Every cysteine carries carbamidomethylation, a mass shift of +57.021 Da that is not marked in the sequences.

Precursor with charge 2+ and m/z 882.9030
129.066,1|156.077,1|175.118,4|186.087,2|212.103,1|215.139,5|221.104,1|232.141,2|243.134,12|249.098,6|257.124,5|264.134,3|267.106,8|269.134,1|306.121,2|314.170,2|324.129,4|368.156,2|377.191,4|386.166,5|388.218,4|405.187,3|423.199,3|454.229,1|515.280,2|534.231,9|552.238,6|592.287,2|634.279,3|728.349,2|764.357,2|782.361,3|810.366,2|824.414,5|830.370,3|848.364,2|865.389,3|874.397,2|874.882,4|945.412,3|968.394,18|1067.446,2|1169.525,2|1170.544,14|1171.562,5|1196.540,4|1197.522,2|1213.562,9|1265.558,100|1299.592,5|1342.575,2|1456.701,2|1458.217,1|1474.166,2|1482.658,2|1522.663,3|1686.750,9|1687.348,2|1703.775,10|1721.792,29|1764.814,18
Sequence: EHGVEPK[+43.0058]DFNSYGSR (0.85)
Formula: C75H109N23O27
Precursor error: +2.9 ppm
Bonds covered: 8 of 14
Residues the ladder does not order: E1-H2, P6-K7, F9-N10, S11-S14
Ion assignments:
* 175.118 = y1
* 830.370 = y7
* 945.412 = y8
* 1213.562 = y10
* 1342.575 = y11
* 267.106 = b2
* 324.129 = b3
* 423.199 = b4
* 552.238 = b5
* 1196.540 = b10
* 249.098 = b2-H2O
* 306.121 = b3-H2O
* 405.187 = b4-H2O
* 534.231 = b5-H2O
* 1265.558 = b11-H2O
* 874.397 = precursor-NH3++

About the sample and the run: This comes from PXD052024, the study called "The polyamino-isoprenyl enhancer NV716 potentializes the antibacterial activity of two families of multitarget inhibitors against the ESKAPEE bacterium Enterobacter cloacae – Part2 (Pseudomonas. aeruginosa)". The biological source of the sample is Pseudomonas aeruginosa BWHPSA046. The sample: strain: PAO1; material: total cell lysate; extract: streptavidin enrichment of desthiobiotin-clicked proteins. Digestion protease: trypsin. Acquisition instrument: Q Exactive Plus. Charge deconvolution was applied to those fragments whose charge was readable.